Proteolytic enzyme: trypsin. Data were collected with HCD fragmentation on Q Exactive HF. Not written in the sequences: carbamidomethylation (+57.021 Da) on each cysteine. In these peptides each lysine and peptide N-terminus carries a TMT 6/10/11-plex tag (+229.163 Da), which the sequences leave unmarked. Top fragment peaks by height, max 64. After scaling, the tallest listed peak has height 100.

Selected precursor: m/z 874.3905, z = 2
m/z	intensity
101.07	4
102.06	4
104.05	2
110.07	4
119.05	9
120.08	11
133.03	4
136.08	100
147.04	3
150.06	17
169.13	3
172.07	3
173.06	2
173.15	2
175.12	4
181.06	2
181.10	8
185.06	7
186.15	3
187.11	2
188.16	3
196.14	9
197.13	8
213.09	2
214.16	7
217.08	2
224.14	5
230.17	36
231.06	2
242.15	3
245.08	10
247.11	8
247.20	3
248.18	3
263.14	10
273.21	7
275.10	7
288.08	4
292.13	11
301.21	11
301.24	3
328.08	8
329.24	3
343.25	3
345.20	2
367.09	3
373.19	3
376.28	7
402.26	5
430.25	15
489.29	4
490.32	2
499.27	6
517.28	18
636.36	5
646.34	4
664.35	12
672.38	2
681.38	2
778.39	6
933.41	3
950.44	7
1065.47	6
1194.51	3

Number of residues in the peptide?
The peptide has 13 residues.

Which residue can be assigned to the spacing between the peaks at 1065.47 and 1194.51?
The gap comes to 129.04. The residue that fits is glutamate (E), residue mass 129.04.

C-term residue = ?
Methionine [M].

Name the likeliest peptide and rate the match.
AESFNGDDEYQIM (confident, 99%)

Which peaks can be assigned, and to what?
m/z 150.06: y1
m/z 263.14: y2
m/z 301.21: b1
m/z 430.25: b2
m/z 517.28: b3
m/z 664.35: b4
m/z 778.39: b5
m/z 950.44: b7
m/z 1065.47: b8
m/z 1194.51: b9
m/z 373.19: y3-H2O
m/z 499.27: b3-H2O
m/z 646.34: b4-H2O
m/z 933.41: b7-NH3
m/z 273.21: a1
m/z 402.26: a2
m/z 489.29: a3
m/z 636.36: a4
m/z 172.07: NG internal
m/z 173.06: GD internal
m/z 214.16: QI-CO internal
m/z 217.08: ES internal
m/z 231.06: DD internal
m/z 242.15: QI internal
m/z 245.08: DE internal
m/z 288.08: GDD internal
m/z 292.13: YQ internal
m/z 101.07: imm Q
m/z 102.06: imm E
m/z 104.05: imm M
m/z 120.08: imm F
m/z 136.08: imm Y
m/z 230.17: tag ion